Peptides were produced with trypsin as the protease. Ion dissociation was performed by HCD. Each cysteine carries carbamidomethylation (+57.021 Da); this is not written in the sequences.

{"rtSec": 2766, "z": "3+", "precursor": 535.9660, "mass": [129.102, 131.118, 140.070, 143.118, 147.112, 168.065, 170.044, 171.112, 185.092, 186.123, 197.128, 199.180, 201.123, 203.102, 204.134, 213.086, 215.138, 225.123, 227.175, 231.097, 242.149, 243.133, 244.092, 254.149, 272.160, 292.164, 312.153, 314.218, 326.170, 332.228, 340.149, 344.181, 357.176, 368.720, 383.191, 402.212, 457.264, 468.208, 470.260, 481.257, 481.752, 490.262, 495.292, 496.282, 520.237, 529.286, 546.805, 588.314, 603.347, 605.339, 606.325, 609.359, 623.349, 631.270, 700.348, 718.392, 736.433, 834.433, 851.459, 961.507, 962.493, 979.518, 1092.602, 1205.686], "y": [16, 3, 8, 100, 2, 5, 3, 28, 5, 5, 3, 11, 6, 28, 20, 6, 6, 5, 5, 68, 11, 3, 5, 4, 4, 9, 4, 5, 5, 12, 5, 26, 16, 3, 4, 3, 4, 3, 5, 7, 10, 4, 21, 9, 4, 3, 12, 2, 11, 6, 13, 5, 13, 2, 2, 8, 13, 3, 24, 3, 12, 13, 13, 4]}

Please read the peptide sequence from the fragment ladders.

The precursor ion at m/z 535.9660 carries charge 3+, so its neutral mass is 1604.876 Da.

The y ladder begins at 19.018 (water plus a proton) and is read from the C-terminus:
y1 147.112: +128.094 = K
y2 204.134: +57.022 = G
y3 332.228: +128.094 = K
y4 495.292: +163.064 = Y
y5 623.349: +128.057 = Q
y6 736.433: +113.084 = L/I
y7 851.459: +115.026 = D
y8 979.518: +128.059 = Q
y9 1092.602: +113.084 = L/I
y10 1205.686: +113.084 = L/I
From the final y ion to the full peptide (MH+): 400.20 = residues left unassigned

Starting from a proton (1.007), the b series reads from the N-terminus:
b2 171.112: +170.105 = tentatively A + V, or G + L/I, order unknown
b3 272.160: +101.048 = T

b 272.160 plus y 1205.686 differs from the neutral mass plus two protons by 129.04 = E

Together the steps give <gap 170.105>TELLQDLQYKGK, with each open stretch written as its mass. Each L may be isoleucine.

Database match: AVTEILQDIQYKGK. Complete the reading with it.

- AV: calculated 170.106, observed 170.105
Whole peptide: calculated 1604.877 Da, measured 1604.876.

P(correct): 0.99
Ions assigned:
y1-H2O: 129.102
a2: 143.118
y1: 147.112
b2: 171.112
y2-H2O: 186.123
int IL-CO: 199.180
int VT: 201.123
int TE-CO: 203.102
y2: 204.134
int TE-H2O: 213.086
int EI-CO: 215.138
int EI-H2O: 225.123
int IL: 227.175
int TE: 231.097
int LQ: 242.149
int EI: 243.133
int QD: 244.092
b3-H2O: 254.149
b3: 272.160
int YK: 292.164
y3-H2O: 314.218
int TEI-H2O: 326.170
y3: 332.228
int TEI: 344.181
int LQD: 357.176
y6++: 368.720
b4-H2O: 383.191
int TEIL: 457.264
int ILQD: 470.260
y8-H2O++: 481.257
y8-NH3++: 481.752
y8++: 490.262
y4: 495.292
int DIQY: 520.237
y9++: 546.805
y10++: 603.347
y5-NH3: 606.325
b6-H2O: 609.359
y5: 623.349
y12++: 718.392
y6: 736.433
y7-NH3: 834.433
y7: 851.459
y8-H2O: 961.507
y8-NH3: 962.493
y8: 979.518
y9: 1092.602
y10: 1205.686